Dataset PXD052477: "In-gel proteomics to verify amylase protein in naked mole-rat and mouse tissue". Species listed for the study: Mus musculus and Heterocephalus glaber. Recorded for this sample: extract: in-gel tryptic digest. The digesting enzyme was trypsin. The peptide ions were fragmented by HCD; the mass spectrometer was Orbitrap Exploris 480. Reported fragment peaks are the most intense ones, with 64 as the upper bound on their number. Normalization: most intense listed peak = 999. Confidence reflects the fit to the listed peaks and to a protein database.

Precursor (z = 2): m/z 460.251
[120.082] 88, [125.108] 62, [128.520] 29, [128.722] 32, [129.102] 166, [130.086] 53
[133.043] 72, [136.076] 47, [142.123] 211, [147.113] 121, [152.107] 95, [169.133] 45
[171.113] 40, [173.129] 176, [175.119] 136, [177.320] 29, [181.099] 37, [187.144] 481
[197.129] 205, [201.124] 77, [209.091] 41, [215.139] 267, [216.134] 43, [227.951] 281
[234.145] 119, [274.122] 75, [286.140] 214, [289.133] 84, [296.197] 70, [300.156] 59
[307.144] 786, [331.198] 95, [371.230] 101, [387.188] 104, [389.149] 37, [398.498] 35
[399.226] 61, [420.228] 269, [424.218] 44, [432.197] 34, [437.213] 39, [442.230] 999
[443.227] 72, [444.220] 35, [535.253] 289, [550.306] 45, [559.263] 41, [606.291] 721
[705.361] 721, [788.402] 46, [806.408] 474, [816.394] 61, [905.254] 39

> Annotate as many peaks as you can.
147.113 y1
307.144 y2
420.228 y3
535.253 y4
606.291 y5
705.361 y6
806.408 y7
215.139 b2
129.102 y1-H2O
130.086 y1-NH3
289.133 y2-H2O
788.402 y7-H2O
197.129 b2-H2O
296.197 b3-H2O
187.144 a2
171.113 internal VA
173.129 internal TV-CO
201.124 internal TV
274.122 internal IC(+57.02)
286.140 internal VAD
300.156 internal ADI
387.188 internal TVAD
389.149 internal DIC(+57.02)
399.226 internal VADI
133.043 imm. C(cam)

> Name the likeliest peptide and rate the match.
LTVADIC(+57.02)K (prob. 99%)

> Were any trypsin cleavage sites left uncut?
Missed sites: 0.

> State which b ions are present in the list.
b2.

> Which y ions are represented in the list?
y1, y2, y3, y4, y5, y6 and y7.

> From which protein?
Glucose-6-phosphate 1-dehydrogenase (G6pd, A0AAX6SHE7, Heterocephalus glaber), residues 106 to 113 (other genes whose proteins hold it: 1).